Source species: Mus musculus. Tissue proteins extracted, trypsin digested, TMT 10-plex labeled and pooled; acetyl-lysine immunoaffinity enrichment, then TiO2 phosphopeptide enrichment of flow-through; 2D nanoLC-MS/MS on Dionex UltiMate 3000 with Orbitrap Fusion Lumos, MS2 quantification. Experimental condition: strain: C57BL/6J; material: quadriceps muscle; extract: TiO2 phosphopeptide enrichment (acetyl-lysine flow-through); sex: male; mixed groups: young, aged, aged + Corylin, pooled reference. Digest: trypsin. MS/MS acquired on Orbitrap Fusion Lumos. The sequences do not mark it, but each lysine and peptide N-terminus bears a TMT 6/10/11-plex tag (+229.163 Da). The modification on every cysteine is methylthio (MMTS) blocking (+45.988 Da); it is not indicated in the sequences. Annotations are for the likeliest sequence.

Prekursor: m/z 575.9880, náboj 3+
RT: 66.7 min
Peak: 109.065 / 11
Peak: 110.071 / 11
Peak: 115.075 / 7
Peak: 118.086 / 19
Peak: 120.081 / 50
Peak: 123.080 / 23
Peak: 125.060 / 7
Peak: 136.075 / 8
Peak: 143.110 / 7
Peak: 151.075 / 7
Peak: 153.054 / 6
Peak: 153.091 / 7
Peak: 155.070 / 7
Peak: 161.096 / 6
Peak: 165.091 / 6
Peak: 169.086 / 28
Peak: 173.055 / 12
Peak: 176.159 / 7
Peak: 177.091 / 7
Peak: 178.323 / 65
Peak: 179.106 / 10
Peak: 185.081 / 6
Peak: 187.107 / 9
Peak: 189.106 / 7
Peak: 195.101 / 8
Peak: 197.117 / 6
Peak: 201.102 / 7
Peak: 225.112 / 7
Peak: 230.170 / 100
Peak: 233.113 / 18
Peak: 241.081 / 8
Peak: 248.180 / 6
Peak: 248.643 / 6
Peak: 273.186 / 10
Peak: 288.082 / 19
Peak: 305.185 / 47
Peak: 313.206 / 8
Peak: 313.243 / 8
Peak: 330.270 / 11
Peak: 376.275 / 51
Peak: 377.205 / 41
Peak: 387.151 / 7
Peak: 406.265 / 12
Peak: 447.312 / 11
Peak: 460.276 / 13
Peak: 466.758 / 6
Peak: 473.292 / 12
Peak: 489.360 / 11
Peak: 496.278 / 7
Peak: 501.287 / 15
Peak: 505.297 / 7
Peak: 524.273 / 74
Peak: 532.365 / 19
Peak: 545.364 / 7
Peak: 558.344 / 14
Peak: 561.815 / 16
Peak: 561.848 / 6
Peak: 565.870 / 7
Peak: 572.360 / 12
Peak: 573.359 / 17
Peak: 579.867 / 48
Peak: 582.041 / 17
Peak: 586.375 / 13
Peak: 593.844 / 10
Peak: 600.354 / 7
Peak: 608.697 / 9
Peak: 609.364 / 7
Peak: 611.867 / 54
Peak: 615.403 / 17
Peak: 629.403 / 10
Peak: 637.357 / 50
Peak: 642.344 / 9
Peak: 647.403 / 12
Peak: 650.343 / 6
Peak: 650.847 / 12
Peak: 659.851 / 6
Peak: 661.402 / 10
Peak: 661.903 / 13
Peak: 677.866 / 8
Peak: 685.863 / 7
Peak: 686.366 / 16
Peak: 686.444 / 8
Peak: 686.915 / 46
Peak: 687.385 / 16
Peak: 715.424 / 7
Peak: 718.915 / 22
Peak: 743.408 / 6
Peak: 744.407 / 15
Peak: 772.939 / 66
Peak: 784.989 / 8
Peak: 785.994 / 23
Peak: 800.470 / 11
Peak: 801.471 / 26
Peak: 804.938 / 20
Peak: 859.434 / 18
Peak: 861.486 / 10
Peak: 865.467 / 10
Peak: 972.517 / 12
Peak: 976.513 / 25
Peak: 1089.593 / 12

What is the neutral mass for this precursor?
In daltons, 1724.942, from (m/z − 1.00728) × 3.

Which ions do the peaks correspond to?
118.086 y1 | 120.081 immonium F | 230.170 whole tag | 233.113 y2 | 288.082 internal DGD | 377.205 b1 | 387.151 y4-H2O | 460.276 b2-CH4SO | 496.278 a2 | 524.273 b2 | 572.360 internal DKV | 573.359 b3-CH4SO | 586.375 internal IDK | 609.364 a3 | 611.867 b6++ | 637.357 b3 | 661.402 b7++ | 661.903 b7++ iso1 | 686.444 b4-CH4SO | 687.385 internal DKVD | 718.915 b8++ | 801.471 b5-CH4SO | 804.938 b10++ | 861.486 y6 | 865.467 b5 | 976.513 y7 | 1089.593 y8

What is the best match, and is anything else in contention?
M[+15.9949]FIIDKVDGDV (0.99)